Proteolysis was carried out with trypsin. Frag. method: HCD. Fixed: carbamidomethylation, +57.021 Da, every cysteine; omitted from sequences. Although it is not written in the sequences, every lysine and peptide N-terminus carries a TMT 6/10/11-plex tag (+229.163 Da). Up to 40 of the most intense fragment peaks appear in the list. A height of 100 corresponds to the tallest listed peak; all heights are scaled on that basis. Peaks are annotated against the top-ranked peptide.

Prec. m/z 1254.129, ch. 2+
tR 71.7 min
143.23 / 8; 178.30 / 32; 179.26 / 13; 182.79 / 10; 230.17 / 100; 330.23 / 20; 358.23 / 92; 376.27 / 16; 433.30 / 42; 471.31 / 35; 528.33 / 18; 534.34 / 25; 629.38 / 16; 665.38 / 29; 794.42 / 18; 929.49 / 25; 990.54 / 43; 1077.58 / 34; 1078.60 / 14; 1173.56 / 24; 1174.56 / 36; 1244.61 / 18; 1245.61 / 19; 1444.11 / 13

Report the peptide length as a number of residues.
Residue count: 19.

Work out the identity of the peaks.
376.27 [y1 +K], 433.30 [y2 +G], 534.34 [y3 +T], 665.38 [y4 +M], 794.42 [y5 +E], 990.54 [y7 +PV], 1077.58 [y8 +S], 358.23 [b1 +Q], 471.31 [b2 +L], 528.33 [b3 +G], 629.38 [b4 +T], 929.49 [b7 +GQD], 1173.56 [b9 +ED], 1244.61 [b10 +A], 330.23 [a1], 1245.61 [precursor-17^2+], 230.17 [tag ion]

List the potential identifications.
QLGTGQDEDAWSPVEMTGK
How sure: 99%
Not ruled out: none

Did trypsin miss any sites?
None present.